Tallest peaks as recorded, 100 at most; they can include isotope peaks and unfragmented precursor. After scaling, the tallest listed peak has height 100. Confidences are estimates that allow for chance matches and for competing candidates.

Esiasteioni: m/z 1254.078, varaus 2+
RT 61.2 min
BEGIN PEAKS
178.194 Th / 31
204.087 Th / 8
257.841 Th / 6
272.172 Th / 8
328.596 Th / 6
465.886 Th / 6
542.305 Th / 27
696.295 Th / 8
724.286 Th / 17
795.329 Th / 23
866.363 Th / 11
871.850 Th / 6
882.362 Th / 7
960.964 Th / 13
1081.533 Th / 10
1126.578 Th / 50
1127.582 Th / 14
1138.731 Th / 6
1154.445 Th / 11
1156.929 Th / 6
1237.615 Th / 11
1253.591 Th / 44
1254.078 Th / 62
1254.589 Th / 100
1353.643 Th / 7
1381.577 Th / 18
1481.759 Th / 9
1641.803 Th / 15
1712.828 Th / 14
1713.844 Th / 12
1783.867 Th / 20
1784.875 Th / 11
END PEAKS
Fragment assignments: [(272.17, "y2"), (542.31, "y5"), (1126.58, "y11"), (1481.76, "y14"), (1641.80, "y15"), (1712.83, "y16"), (1783.87, "y17"), (960.96, "y18++"), (1081.53, "y21++"), (724.29, "b7"), (795.33, "b8"), (866.36, "b9"), (1154.45, "b11"), (1381.58, "b13"), (1237.62, "y12-NH3"), (696.30, "a7"), (1254.08, "p++"), (1127.58, "y11 isotope"), (1254.59, "p++ isotope"), (1713.84, "y16 isotope"), (1784.88, "y17 isotope")]
Candidates, best first:
1) DDDGALHAAC[+57.0215]QVQPSATLDAAQPR (confidence 0.90)
PTMs: carbamidomethylation on C10
Chemical formula: C102H163N33O39S
Calculated monoisotopic mass: 2506.1507 Da
Matched intensity: 78%
Bond coverage: 10 of 23
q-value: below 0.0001
Protein match: Extracellular superoxide dismutase [Cu-Zn] (SOD3, P08294)
Taxon: Homo sapiens
Neutral mass: 2506.141 Da
Order not shown by the fragments: G4-L6, V12-Q13, P14-D19, A20-Q22, P23-R24

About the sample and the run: Source species: Homo sapiens. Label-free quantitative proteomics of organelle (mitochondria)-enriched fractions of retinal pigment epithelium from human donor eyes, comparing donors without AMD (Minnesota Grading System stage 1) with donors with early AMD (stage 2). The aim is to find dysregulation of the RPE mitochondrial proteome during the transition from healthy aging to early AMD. Sample conditions: material: retinal pigment epithelium, organelle-enriched fraction; clinical group: early AMD (Minnesota Grading System stage 2). Proteolytic enzyme: trypsin. Instrument = Orbitrap Fusion Lumos.